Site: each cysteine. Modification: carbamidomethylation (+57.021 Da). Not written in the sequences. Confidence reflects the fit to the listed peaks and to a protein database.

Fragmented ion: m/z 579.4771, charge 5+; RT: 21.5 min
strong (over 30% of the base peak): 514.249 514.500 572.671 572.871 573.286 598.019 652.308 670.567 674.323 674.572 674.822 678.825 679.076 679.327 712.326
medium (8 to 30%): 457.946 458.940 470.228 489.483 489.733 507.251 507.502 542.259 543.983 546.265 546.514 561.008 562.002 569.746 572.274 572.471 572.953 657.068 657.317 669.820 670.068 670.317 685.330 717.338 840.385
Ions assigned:
712.33 y6
840.39 y7
470.23 y8++
657.32 y11++
652.31 b16+++
685.33 b17+++
Peptide matches: {"FRGRM[+15.9949]STKEVDEQM[+15.9949]LNVQNKNSSY": "60%", "something else": "40%"}
Neutral mass: 2892.349 Da

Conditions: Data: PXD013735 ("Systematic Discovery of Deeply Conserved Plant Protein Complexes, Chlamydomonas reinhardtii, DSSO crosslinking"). Taxon: Chlamydomonas reinhardtii. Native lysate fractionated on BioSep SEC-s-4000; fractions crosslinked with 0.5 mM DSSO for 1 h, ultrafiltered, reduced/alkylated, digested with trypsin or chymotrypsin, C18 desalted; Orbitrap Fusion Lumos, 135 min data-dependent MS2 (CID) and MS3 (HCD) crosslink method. Conditions of this sample: run type: fraction series; strain: UTEX 90; material: whole-cell native extract; treatment: DSSO crosslinking (0.5 mM, 1 hour); extract: size exclusion chromatography fraction of native extract; fraction: SEC fraction 19. Digestion protease: chymotrypsin. How were the spectra acquired? On Orbitrap Fusion Lumos, using CID.